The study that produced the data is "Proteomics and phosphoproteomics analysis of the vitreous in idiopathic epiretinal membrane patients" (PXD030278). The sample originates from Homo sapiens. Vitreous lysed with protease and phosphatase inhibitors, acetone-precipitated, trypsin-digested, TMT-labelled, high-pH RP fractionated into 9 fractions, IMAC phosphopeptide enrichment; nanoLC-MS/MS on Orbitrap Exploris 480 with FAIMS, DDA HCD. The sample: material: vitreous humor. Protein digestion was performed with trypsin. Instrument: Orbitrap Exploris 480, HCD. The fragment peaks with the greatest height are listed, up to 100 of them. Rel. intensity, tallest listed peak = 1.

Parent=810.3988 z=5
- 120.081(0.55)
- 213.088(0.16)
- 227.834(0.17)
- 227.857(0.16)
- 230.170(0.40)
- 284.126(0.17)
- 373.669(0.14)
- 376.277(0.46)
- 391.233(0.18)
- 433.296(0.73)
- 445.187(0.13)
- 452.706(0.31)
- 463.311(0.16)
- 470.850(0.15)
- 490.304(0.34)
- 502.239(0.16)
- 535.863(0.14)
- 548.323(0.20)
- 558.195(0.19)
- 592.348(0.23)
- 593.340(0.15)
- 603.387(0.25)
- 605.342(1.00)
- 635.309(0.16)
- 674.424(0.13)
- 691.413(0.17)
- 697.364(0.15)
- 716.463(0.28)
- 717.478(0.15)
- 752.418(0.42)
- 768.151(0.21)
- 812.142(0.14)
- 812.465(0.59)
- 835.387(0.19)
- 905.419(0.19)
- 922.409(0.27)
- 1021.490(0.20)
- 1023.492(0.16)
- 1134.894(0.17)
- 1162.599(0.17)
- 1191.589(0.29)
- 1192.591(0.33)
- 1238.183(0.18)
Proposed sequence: [TMT6plex]-C[Carbamidomethyl]SGTEASVVAPPPVVLLPDVETPSEEDC[Carbamidomethyl]MFGN[Deamidated]GK[TMT6plex] (good, 90%)
Elemental formula: C169[13C]8H281N39[15N]2O60S3; Monoisotopic mass: 4046.9569 Da; Matched intensity: 55%; Protein match: Plasminogen (PLG, P00747); Protein positions: 454-487; Stretches of unproven order: C1-T4, E5-A6, V9-A10, P11-M29
Annotated peaks: 605.342 is y4, 433.296 is y2, 120.081 is imm(F), 376.277 is y1, 752.418 is y5, 230.170 is whole tag, 490.304 is internal PPPVV, 1192.591 is b10 isotope, 1191.589 is b10, 922.409 is b7, 603.387 is internal PPPVVL, 1021.490 is b8, 548.323 is y3, 835.387 is b6, 391.233 is internal PPPV, 635.309 is b4, 213.088 is internal PD